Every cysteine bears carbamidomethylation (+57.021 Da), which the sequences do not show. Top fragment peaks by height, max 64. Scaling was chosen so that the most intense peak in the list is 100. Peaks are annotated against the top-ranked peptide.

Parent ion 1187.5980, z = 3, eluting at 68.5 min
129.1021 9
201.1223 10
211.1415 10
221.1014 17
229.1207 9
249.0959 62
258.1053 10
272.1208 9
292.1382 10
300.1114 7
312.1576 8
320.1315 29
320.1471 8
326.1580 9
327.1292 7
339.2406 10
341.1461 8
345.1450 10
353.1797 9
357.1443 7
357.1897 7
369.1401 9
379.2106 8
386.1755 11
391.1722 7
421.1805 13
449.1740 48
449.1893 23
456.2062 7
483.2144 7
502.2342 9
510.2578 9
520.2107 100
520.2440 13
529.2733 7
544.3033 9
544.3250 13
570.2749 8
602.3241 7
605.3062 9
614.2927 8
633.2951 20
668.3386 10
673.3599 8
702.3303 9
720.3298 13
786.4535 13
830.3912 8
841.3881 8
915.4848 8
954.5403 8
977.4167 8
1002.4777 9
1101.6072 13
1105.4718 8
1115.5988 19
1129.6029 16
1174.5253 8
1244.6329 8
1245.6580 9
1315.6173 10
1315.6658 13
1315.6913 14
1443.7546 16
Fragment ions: 544.3250: y4; 673.3599: y5 +E; 786.4535: y6 +L; 915.4848: y7 +E; 1115.5988: y9 +LS; 1244.6329: y10 +E; 1315.6913: y11 +A; 1443.7546: y12 +K; 249.0959: b2 +(pyro)-QH; 320.1315: b3 +A; 449.1740: b4 +E; 520.2107: b5 +A; 633.2951: b6 +L; 720.3298: b7 +S; 977.4167: b9 +QE; 1105.4718: b10 +Q; 702.3303: b7-H2O; 830.3912: b8-H2O; 1174.5253: b11-H2O; 221.1014: a2; 292.1382: a3; 421.1805: a4; 201.1223: LS internal; 211.1415: PL internal; 258.1053: QE internal; 272.1208: AEA internal
ID: (pyro)-QHAEALSQEQSITDSAVEPLKAELSELEQQIR
Estimated probability: 99%
Calculated mass: 3559.7642 Da | Precursor error: +2.2 ppm | Bonds covered: 16 of 31 | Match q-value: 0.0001 | Protein: TRAF3-interacting protein 1 (Traf3ip1, Q149C2) | Location: 561-592 | Species: Mus musculus

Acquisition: The sample was taken from Mus musculus. The digestion used trypsin. The mass spectrometer was TripleTOF 5600.